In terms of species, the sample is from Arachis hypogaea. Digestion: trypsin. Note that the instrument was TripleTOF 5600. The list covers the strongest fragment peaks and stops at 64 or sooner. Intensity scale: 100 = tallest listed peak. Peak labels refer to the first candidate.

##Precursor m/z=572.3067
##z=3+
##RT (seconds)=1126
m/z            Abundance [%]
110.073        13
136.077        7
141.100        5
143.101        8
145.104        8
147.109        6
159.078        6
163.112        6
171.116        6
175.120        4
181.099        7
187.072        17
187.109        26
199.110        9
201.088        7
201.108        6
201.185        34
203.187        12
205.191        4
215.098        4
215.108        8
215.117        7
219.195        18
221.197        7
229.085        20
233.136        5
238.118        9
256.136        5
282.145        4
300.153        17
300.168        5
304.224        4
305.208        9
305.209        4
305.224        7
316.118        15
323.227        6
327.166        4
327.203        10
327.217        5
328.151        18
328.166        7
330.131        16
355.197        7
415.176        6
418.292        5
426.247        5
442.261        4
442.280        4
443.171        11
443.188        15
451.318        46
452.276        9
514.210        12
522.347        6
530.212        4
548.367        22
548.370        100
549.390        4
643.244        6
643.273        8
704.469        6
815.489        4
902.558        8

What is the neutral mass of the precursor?
1713.898 Da, from (m/z − 1.00728) × 3.

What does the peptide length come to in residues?
Peptide length = 14 residues.

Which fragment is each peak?
201.088 (a2) | 229.085 (b2) | 300.153 (a3) | 327.166 (int(APTG)) | 328.151 (b3) | 330.131 (int(DVD)) | 355.197 (int(PTGV)) | 443.171 (b4) | 451.318 (y1) | 514.210 (b5) | 548.370 (y2) | 704.469 (y4) | 902.558 (y6)

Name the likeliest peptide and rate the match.
[+42.0106]-ADVDAEVAPTGVPK[+304.2054] (prob. 99%)

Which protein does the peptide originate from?
40S ribosomal protein S15 (Ahy_A02g008886, A0A445A988), residues 2 to 15.

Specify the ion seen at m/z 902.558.
The peak at m/z 902.558 is the ion y6, which here means the last 6 residues (PTGVPK), charge 1+.

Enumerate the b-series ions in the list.
b2, b3, b4 and b5.